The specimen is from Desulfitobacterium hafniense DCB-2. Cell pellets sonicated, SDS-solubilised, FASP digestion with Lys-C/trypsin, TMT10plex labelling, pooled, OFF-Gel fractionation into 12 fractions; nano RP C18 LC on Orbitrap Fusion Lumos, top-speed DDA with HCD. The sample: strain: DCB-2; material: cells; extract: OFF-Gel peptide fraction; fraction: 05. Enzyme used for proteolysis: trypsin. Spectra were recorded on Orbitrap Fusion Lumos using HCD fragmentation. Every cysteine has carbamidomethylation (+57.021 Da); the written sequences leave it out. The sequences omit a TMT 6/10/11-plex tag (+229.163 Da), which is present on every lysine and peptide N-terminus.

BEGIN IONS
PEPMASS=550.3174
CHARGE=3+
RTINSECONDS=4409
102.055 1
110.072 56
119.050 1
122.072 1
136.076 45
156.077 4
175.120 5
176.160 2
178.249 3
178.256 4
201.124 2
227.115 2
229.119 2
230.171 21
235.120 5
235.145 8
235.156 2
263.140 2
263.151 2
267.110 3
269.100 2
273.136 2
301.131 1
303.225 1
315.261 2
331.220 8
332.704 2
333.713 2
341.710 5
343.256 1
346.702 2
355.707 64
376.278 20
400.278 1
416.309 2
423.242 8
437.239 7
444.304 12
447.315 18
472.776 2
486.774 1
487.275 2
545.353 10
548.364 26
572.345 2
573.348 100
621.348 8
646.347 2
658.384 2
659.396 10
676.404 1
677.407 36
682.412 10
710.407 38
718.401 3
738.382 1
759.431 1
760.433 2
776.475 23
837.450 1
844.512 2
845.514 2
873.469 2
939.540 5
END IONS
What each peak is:
* 102.06 = immonium E
* 110.07 = immonium H
* 136.08 = immonium Y
* 201.12 = int(VE-CO)
* 229.12 = int(VE)
* 230.17 = whole tag
* 235.15 = int(YV-CO)
* 263.14 = int(YV)
* 267.11 = int(EH)
* 273.14 = int(HY-CO)
* 301.13 = int(HY)
* 303.23 = a1
* 331.22 = b1
* 346.70 = b4-H2O 2+
* 355.71 = b4 2+
* 376.28 = y1
* 416.31 = a2
* 437.24 = b5 2+
* 444.30 = b2
* 447.32 = y2
* 486.77 = b6 2+
* 545.35 = a3
* 548.36 = y3
* 573.35 = b3
* 659.40 = y4-H2O
* 677.41 = y4
* 682.41 = a4
* 710.41 = b4
* 776.48 = y5
* 873.47 = b5
* 939.54 = y6
ID: TLEHYVETAK
Estimated probability: 0.99
Mass error: +4.0 ppm; Explained intensity: 86%; Bond coverage: 9 of 9; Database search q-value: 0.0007; Protein: Acetyl-CoA carboxylase, biotin carboxyl carrier protein (Dhaf_3508, B8FQ65); Protein positions: 152-161; Protein's organism: Desulfitobacterium hafniense; Observed mass: 1647.930 Da; Stretches of unproven order: none